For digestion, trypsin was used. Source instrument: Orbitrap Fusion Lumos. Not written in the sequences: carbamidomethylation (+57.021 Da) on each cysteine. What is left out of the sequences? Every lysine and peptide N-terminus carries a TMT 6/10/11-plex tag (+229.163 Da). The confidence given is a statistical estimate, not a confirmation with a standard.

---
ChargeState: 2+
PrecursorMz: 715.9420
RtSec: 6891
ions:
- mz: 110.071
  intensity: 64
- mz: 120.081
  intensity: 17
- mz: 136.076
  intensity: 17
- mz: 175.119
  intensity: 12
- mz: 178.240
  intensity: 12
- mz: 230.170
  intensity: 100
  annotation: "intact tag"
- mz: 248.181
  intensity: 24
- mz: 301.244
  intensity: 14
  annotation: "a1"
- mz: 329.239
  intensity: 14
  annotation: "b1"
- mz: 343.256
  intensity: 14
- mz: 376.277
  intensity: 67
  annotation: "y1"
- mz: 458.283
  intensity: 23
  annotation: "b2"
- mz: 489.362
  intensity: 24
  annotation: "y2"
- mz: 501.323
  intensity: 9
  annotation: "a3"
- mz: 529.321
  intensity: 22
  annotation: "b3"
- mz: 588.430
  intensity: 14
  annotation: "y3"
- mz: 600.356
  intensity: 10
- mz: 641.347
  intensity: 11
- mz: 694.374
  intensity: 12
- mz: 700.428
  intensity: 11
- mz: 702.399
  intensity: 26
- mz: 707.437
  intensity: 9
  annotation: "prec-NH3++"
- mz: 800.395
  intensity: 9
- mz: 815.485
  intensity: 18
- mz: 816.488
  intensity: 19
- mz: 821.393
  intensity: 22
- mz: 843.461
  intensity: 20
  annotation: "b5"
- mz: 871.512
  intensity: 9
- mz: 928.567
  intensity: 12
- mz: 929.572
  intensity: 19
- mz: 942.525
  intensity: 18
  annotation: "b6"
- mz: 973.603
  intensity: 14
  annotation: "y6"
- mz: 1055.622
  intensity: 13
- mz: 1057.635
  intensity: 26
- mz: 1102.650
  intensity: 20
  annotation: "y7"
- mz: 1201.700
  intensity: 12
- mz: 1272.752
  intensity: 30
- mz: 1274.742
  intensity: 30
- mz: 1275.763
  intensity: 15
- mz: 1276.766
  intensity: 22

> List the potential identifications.
1. VEAWQVLK (secure)

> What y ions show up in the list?
y1, y2, y3, y6 and y7.